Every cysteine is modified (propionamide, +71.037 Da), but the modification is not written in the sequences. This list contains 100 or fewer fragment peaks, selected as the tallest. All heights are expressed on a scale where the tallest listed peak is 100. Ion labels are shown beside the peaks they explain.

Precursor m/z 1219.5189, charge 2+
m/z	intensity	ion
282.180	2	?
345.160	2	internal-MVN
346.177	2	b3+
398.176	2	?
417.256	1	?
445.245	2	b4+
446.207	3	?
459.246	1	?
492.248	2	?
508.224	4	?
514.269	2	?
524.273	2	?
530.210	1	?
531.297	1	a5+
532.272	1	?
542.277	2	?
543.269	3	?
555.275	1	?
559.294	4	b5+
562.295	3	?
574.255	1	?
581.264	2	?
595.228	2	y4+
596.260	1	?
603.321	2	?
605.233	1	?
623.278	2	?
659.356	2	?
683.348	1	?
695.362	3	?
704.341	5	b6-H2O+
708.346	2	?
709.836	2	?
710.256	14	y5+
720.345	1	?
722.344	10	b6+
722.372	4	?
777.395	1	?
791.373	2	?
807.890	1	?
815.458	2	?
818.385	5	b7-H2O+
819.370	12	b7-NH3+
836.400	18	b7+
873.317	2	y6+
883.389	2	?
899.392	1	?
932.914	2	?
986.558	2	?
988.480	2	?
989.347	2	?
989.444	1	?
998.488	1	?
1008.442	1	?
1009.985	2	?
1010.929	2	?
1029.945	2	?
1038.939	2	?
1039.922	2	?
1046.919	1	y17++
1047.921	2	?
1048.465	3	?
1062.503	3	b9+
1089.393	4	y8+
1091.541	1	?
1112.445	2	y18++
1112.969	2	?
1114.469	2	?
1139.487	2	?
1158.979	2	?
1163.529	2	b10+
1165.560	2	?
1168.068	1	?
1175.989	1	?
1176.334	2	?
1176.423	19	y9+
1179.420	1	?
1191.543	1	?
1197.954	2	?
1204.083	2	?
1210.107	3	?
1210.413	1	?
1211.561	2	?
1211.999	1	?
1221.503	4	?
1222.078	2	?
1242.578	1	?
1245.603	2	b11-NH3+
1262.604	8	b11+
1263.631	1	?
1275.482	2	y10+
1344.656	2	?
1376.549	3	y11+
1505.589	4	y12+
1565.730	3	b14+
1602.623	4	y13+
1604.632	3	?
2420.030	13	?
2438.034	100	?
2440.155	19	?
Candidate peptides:
1. TIMVNYNPETVSTDYDMCDR, confident, 99%
Molecular formula: C101H156N26O38S3; Theoretical neutral mass: 2437.0236 Da; Error: -0.1 ppm; Bonds covered: 14 of 19; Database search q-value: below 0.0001; Neutral mass: 2437.023 Da

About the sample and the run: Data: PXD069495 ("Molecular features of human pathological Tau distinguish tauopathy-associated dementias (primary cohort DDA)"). Sample species: Homo sapiens. Experimental condition: material: cerebral cortex; clinical group: Alzheimer disease; extract: sarkosyl-insoluble fraction. The digestion used trypsin. Mass spectrometer used: timsTOF Pro.